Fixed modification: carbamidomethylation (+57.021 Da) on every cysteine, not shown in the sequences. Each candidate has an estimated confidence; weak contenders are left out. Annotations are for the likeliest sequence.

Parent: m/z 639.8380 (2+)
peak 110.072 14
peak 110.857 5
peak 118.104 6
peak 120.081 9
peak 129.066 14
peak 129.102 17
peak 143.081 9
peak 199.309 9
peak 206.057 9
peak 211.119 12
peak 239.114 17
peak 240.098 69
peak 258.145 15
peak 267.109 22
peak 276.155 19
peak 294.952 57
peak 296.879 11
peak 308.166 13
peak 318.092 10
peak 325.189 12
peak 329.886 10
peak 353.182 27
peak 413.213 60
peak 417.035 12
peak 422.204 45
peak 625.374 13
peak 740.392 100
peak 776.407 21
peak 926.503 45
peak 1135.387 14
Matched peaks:
y2 +EK	276.16
y3 +H	413.21
y5 +VL	625.37
y6 +D	740.39
y8 +SV	926.50
b2 +(pyro)-QQ	240.10
b3 +L	353.18
y1-H2O	129.10
y2-H2O	258.15
b4-H2O	422.20
a3	325.19
internal HE-CO	239.11
internal HE	267.11
Imm-H	110.07
Match: (pyro)-QQLSVDVLHEK, very high, 99%
Precursor mass error: -0.1 ppm; Share of listed intensity explained: 68%; Backbone bonds with an ion: 6 of 10; Neutral mass: 1277.661 Da

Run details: In terms of species, the sample is from Homo sapiens. These are HCD spectra.